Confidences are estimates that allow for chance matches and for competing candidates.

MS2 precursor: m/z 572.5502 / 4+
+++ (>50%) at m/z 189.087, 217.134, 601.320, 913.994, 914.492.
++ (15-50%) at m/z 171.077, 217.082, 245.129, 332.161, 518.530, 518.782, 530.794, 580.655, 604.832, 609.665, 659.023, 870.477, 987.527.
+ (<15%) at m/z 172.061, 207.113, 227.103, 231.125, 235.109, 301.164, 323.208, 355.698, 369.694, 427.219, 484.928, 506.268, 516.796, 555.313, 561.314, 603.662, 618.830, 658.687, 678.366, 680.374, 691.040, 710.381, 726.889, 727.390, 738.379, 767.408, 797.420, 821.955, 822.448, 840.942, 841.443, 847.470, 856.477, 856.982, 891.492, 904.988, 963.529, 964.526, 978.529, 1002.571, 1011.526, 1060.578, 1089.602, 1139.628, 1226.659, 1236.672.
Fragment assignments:
189.087 a2
207.113 int. FS-28
217.082 b2
217.134 int. PF-28
227.103 int. EP
235.109 int. FS
245.129 int. PF
301.164 y5^2
323.208 int. PPK
332.161 int. PFS
369.694 y6^2
518.530 y18^4
518.782 y18^4 M+1
530.794 y9^2
580.655 y15^3
601.320 y5
609.665 y16^3
658.687 y17^3
659.023 y17^3 M+1
680.374 int. PSLRPE
691.040 y18^3
738.379 y6
821.955 y14^2
870.477 y15^2
904.988 y16-18^2
913.994 y16^2
914.492 y16^2 M+1
963.529 y8
978.529 y17-18^2
987.527 y17^2
1060.578 y9
ID: SEPFSPSLRPEPPKHPES[Formyl]IK 0.35; or anything else 0.65

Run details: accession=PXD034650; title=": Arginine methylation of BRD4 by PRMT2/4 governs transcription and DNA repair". This sample is of Homo sapiens origin. Conditions of this sample: strain: HEK293T; material: Myc-BRD4 immunoprecipitate gel band; genotype: overexpression of Myc-BRD4. Peptides were produced with trypsin as the protease. MS instrument: Orbitrap Fusion Lumos | fragmentation: HCD.